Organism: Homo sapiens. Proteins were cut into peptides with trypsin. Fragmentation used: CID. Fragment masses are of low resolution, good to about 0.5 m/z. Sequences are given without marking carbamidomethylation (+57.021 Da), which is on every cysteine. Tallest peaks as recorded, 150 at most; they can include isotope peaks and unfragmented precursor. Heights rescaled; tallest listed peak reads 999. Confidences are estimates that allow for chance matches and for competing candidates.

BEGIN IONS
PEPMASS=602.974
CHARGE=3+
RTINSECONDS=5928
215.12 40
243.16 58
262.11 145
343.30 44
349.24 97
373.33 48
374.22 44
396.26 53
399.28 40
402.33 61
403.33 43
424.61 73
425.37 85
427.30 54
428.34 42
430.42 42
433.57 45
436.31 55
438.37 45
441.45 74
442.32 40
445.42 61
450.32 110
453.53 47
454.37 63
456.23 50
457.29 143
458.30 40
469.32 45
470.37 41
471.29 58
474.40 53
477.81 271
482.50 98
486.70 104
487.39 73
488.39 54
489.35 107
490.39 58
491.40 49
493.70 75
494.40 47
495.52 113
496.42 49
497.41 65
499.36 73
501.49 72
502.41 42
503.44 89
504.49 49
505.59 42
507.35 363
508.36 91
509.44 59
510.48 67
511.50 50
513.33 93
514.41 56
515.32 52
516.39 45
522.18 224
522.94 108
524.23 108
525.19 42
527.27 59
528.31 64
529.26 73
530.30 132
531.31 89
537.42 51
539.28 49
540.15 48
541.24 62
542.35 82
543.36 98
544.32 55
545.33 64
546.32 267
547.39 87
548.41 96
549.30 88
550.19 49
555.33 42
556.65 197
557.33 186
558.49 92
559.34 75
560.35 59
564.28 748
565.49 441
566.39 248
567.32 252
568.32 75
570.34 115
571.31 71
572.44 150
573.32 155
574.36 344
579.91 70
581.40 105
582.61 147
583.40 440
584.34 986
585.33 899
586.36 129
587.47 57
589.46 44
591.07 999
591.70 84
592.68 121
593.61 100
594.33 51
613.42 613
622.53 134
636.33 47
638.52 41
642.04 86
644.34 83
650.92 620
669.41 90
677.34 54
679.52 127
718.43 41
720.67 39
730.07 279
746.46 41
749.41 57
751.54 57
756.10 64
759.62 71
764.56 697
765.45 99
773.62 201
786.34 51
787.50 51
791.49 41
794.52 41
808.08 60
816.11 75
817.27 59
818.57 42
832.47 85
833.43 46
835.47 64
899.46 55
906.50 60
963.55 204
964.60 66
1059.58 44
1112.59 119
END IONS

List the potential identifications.
NM[Oxidation]PGLSAATLASLGGTSSR [0.98]

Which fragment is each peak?
262.11,y(2) or b(2)
349.24,y(3)
450.32,y(4)
486.70,b(10)++
489.35,y(5)-H2O
507.35,y(5)
508.36,y(5) 13C
513.33,b(11)-H2O++
522.18,b(11)++
529.26,b(5)
546.32,y(6)-H2O
547.39,y(6)-H2O 13C
564.28,y(6)
613.42,b(13)-H2O++
622.53,b(13)++
642.04,b(14)-H2O++
650.92,b(14)++
669.41,b(7)-H2O
677.34,y(7)
679.52,b(15)++
730.07,b(16)++
764.56,y(8) or b(17)-H2O++
773.62,y(17)++ or b(17)++
835.47,y(9)
1112.59,b(12)-H2O

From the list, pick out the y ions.
y3, y4, y5, y6, y7 and y9.